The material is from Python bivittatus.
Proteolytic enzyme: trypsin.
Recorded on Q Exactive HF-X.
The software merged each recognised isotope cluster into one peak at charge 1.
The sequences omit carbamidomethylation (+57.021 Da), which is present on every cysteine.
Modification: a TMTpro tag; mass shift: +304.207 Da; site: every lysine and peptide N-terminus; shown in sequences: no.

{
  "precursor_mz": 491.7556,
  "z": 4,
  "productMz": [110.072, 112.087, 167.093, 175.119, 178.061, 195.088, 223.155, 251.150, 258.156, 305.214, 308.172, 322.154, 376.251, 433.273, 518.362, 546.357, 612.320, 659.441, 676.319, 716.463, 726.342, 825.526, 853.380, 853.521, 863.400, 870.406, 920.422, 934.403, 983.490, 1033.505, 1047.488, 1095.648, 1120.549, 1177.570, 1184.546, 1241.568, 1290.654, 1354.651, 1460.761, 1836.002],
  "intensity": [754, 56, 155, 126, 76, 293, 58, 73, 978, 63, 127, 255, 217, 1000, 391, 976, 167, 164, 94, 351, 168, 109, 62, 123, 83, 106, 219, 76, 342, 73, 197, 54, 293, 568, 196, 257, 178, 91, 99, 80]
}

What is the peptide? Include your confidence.
AGLLGHLEEM[Oxidation]RDM[Oxidation]R 0.99

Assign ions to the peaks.
* 175.119 = y1 +R
* 322.154 = y2 +M[Oxidation]
* 376.251 = b1 +A
* 433.273 = b2 +G
* 546.357 = b3 +L
* 659.441 = b4 +L
* 716.463 = b5 +G
* 853.521 = b6 +H
* 1095.648 = b8 +LE
* 258.156 = y2-CH4SO
* 676.319 = y5-CH4SO
* 934.403 = y7-CH4SO
* 1047.488 = y8-CH4SO
* 1184.546 = y9-CH4SO
* 1241.568 = y10-CH4SO
* 1354.651 = y11-CH4SO
* 518.362 = a3
* 825.526 = a6
* 167.093 = int GH-CO
* 195.088 = int GH
* 223.155 = int HL-CO
* 251.150 = int HL
* 308.172 = int LGH
* 110.072 = imm H
* 112.087 = imm R-NH3
* 305.214 = whole tag

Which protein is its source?
Myosin heavy chain, cardiac muscle isoform isoform X3 (LOC103050634, A0A9F2QWV4), residues 857 to 870.